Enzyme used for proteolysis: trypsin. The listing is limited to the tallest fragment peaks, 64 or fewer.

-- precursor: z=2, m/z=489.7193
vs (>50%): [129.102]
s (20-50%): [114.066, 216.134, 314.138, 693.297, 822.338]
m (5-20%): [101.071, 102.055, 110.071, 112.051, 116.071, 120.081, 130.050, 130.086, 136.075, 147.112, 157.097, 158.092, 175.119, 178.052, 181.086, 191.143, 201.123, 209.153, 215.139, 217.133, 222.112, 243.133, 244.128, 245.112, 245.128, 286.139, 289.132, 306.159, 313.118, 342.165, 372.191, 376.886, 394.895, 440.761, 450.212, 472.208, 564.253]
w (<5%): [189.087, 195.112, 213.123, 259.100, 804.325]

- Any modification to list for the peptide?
  Yes, the peptide bears carbamylation on the N-terminus.

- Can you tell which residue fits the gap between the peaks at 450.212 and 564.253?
  Spacing 114.041 -> asparagine (N), residue mass 114.043.

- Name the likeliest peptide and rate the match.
    [Carbamyl]-IEENGSMR (prob. 90%)

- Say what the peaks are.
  {"E immonium": 102.055, "a1": 129.102, "b1": 157.097, "y1-NH3": 158.092, "y1": 175.119, "b2": 286.139, "y2-NH3": 289.132, "y2": 306.159, "y4": 450.212, "y5": 564.253, "y6": 693.297, "b7": 804.325, "y7": 822.338}